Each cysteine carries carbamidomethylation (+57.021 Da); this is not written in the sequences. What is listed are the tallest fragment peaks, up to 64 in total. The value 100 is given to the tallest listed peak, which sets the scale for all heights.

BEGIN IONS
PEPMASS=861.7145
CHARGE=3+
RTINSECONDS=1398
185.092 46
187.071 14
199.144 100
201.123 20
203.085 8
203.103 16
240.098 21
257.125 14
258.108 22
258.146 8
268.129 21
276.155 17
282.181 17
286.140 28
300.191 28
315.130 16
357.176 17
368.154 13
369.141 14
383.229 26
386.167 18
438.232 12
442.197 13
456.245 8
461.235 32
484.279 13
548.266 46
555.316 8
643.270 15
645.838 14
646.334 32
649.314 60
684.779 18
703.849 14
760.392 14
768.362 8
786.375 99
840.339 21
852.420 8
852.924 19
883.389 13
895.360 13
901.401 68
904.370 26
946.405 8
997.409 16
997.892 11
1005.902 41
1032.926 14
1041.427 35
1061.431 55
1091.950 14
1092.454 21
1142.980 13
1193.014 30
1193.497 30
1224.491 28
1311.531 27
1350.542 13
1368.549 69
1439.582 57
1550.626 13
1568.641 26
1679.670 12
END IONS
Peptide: VVTTTAGEQQEAGSYCDHTSGQEK
Confidence: 0.99
Alternatives: none in contention
Molecular formula: C104H163N31O44S | Monoisotopic mass: 2582.1191 Da | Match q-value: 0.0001 | Order not shown by the fragments: G7-Q10, G21-Q22, E23-K24
Annotated peaks: y2 at 276.155; y4 at 461.235; y5 at 548.266; y6 at 649.314; y7 at 786.375; y8 at 901.401; y9 at 1061.431; y10 at 1224.491; y11 at 1311.531; y12 at 1368.549; y12(2+) at 684.779; y13 at 1439.582; y14 at 1568.641; y18(2+) at 1005.902; y19(2+) at 1041.427; y20(2+) at 1091.950; b2 at 199.144; b3 at 300.191; y2-H2O at 258.146; y7-H2O at 768.362; y8-H2O at 883.389; y8-H2O(2+) at 442.197; y12-H2O at 1350.542; y14-H2O at 1550.626; y15-NH3 at 1679.670; y15-NH3(2+) at 840.339; y16-NH3(2+) at 904.370; b3-H2O at 282.181; b4-H2O at 383.229; b5-H2O at 484.279; b6-H2O at 555.316; internal-TT-H2O at 185.092; internal-GE at 187.071; internal-VT at 201.123; internal-TT at 203.103; internal-EQ-H2O at 240.098; internal-QQ at 257.125; internal-EQ at 258.108; internal-GEQ at 315.130; internal-EQQ-H2O at 368.154; internal-EQQ at 386.167; y20(2+) isotope at 1092.454

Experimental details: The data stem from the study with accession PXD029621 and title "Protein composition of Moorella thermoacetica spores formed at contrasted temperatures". The sample was obtained from Moorella thermoacetica ATCC 39073. The proteins were cleaved with trypsin. Spectra from Exactive Plus, fragmentation method HCD.